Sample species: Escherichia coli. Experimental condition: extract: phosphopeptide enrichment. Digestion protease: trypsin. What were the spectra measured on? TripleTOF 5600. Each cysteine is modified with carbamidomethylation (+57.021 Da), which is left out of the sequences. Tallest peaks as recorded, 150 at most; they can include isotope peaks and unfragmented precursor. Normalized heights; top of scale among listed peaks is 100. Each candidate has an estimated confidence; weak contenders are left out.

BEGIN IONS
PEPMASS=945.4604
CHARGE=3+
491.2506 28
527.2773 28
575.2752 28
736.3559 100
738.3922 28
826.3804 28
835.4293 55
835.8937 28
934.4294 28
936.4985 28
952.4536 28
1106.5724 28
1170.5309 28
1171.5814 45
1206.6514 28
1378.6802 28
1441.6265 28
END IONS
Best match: GYLM(+15.99)SGDLVIVTQGDVM(+15.99)STVGSTNTTR
Conf.: 60%
Lower-ranked matches: other, 40%
Observed mass: 2833.359 Da
Annotated peaks: y4 = 491.25; y5-NH3 = 575.28; y7 = 736.36; y8 = 835.43; y16^2 = 835.89; b9-H2O = 934.43; b9 = 952.45; y11 = 1170.53